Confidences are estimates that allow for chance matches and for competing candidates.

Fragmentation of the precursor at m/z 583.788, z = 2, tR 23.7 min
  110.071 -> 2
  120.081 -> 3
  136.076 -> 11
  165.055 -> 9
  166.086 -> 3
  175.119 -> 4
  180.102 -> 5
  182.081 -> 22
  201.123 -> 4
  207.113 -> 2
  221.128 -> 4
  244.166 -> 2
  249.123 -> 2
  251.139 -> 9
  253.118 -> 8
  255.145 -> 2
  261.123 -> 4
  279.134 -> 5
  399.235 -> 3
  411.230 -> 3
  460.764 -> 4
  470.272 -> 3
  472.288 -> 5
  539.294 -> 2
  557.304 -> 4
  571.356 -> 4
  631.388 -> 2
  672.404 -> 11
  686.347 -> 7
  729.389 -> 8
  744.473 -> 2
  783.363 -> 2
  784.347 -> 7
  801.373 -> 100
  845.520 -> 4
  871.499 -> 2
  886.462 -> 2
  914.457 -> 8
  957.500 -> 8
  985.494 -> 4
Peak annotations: 136.076: Imm-Y | 182.081: y1 | 253.118: y2 | 399.235: b3 | 470.272: b4 | 539.294: b5-H2O | 557.304: b5 | 686.347: b6 | 783.363: b7-H2O | 784.347: b7-NH3 | 801.373: b7 | 886.462: a8 | 914.457: b8 | 957.500: a9 | 985.494: b9
Proposed peptide: RIEASEDIAY
ID confidence: 99%
Competing matches: none
Modifications: none | Formula: C50H79N13O19 | Monoisotopic mass: 1165.5615 Da | Cleavages seen: 7 of 9 | Measured neutral mass: 1165.561 Da | Specificity: one end was not made by the enzyme | Residues the ladder does not order: R1-E3

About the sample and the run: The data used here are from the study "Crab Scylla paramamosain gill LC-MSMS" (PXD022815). Species of origin: Scylla paramamosain. The digesting enzyme was trypsin. Acquired on Orbitrap Fusion Lumos with HCD.